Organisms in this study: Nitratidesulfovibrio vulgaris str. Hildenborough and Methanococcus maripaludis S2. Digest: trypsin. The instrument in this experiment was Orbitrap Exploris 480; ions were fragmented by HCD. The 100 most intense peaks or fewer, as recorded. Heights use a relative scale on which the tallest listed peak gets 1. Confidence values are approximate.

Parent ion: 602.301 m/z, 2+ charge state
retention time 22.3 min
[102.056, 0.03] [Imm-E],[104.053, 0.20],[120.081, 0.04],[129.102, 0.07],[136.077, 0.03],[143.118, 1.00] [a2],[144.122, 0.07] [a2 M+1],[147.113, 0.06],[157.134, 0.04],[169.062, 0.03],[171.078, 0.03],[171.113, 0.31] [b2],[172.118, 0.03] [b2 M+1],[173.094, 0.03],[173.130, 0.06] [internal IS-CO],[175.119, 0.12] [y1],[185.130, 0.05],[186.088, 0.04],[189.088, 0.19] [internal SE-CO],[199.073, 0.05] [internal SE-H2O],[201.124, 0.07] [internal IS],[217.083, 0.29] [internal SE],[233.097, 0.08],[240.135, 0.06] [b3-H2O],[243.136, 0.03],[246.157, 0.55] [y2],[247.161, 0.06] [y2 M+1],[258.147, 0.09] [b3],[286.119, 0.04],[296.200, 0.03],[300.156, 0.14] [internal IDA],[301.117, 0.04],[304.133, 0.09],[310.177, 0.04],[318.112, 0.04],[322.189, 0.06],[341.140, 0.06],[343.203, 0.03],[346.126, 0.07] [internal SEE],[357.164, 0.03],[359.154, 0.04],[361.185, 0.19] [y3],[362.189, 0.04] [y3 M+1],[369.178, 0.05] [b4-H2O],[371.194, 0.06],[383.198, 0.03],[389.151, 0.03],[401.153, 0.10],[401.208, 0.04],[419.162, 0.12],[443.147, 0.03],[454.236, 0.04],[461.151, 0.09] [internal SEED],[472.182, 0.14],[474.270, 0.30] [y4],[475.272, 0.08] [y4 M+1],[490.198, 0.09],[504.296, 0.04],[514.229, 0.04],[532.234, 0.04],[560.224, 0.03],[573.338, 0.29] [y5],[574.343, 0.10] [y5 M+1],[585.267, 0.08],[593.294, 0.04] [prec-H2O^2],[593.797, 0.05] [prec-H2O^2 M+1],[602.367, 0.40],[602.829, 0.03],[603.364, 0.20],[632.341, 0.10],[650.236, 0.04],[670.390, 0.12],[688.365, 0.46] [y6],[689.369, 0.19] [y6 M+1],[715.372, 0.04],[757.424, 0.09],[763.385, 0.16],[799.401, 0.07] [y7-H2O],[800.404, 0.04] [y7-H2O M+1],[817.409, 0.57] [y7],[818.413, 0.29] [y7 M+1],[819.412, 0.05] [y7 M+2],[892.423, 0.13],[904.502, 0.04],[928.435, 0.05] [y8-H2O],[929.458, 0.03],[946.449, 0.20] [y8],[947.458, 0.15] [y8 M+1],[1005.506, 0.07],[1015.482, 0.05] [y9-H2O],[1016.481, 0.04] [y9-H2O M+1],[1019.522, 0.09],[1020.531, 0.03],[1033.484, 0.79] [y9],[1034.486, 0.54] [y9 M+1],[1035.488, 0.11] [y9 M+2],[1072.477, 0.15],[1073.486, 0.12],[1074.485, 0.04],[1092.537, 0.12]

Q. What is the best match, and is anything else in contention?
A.
* GISEEDVIDAR (confident)

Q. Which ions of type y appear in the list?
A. y1, y2, y3, y4, y5, y6, y7, y8 and y9.